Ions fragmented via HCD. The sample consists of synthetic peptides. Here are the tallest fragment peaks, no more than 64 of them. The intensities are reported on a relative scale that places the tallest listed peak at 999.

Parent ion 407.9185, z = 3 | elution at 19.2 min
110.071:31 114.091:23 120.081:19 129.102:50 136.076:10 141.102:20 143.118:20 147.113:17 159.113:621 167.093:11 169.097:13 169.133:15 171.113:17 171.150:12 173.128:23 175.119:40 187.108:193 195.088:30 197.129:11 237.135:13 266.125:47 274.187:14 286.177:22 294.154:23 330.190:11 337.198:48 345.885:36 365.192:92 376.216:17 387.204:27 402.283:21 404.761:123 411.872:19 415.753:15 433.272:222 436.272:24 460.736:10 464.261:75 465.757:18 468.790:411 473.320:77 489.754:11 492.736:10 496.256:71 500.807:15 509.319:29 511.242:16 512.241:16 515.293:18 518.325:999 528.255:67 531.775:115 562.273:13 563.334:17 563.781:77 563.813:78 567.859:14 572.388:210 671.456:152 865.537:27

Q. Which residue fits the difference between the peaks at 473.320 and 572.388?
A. Taking the difference yields 99.068, in agreement with valine (V), residue mass 99.068.

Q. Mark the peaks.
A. 175.12 -> y1, 274.19 -> y2, 402.28 -> y3, 473.32 -> y4, 572.39 -> y5, 671.46 -> y6, 404.76 -> y7^2+, 865.54 -> y8, 433.27 -> y8^2+, 468.79 -> y9^2+, 518.33 -> y10^2+, 345.89 -> y10^3+, 567.86 -> y11^2+, 187.11 -> b2, 286.18 -> b3, 169.10 -> b2-18, 159.11 -> a2, 143.12 -> VA-28 internal, 167.09 -> GH-28 internal, 171.11 -> VA internal, 195.09 -> GH internal, 237.14 -> HV internal, 266.13 -> AGH internal, 294.15 -> GHV internal, 365.19 -> VAGH internal, 110.07 -> H immonium

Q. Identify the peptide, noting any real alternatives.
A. SVVAGHVVAKVR [99%]